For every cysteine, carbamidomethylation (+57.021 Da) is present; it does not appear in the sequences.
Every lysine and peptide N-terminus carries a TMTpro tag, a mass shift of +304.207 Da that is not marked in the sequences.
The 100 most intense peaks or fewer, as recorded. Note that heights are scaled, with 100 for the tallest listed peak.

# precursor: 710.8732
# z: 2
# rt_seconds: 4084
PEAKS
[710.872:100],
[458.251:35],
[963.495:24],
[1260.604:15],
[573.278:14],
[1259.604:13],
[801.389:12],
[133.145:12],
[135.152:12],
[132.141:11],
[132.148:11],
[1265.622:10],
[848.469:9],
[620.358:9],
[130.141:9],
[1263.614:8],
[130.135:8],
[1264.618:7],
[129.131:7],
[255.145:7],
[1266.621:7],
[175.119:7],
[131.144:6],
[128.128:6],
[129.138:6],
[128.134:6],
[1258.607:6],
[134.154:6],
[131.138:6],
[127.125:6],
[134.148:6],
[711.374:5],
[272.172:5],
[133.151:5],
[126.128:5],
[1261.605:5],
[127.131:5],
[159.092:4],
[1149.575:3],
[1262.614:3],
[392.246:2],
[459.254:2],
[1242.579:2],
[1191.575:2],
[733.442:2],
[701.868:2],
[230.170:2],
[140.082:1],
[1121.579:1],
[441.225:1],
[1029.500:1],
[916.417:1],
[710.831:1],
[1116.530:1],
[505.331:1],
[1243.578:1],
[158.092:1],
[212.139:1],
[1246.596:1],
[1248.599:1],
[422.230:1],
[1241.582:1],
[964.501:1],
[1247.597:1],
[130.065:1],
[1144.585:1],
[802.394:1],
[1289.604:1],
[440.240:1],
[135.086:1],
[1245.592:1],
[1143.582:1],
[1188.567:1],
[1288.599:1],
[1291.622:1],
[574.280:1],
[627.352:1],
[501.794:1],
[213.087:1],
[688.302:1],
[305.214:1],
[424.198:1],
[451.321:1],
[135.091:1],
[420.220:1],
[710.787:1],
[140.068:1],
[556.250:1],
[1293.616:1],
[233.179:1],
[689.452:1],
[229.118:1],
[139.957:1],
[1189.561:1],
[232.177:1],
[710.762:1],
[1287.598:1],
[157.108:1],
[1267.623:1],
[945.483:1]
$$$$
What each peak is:
175.119 y1
272.172 y2
458.251 y3
573.278 y4
688.302 y5
801.389 y6
916.417 y7
1029.500 y8
392.246 b1
505.331 b2
620.358 b3
733.442 b4
848.469 b5
963.495 b6
1149.575 b7
157.108 y1-H2O
158.092 y1-NH3
255.145 y2-NH3
440.240 y3-H2O
441.225 y3-NH3
556.250 y4-NH3
945.483 b6-H2O
1121.579 a7
701.868 precursor-H2O(2+)
710.872 precursor(2+)
229.118 internal LD
159.092 imm W
305.214 intact tag
126.128 reporter
127.125 reporter
127.131 reporter
128.128 reporter
128.134 reporter
129.131 reporter
129.138 reporter
130.135 reporter
130.141 reporter
131.138 reporter
131.144 reporter
132.141 reporter
132.148 reporter
133.145 reporter
133.151 reporter
134.148 reporter
134.154 reporter
135.152 reporter
459.254 y3+i
574.280 y4+i
711.374 precursor(2+)+i
802.394 y6+i
964.501 b6+i
Match: SLDLDDWPR
ID confidence: 99%
Could also be: none
Elemental formula: C57[13C]7H98N14[15N]2O20
Calculated mass: 1419.7319 Da
Share of listed intensity explained: 78%
Bond coverage: 8 of 8
Protein match: Arf-GAP with GTPase, ANK repeat and PH domain-containing protein 2 (Agap2, Q3UHD9)
Residues: 979-987
Species: Mus musculus
Neutral mass: 1419.732 Da
Stretches of unproven order: none

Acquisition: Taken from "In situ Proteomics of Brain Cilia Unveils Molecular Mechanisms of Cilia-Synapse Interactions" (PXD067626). organism=Mus musculus. Conditions of this sample: extract: streptavidin-enriched biotinylated proteins; fraction: fraction 4. The enzyme used for digestion was trypsin. The fragmentation method was HCD.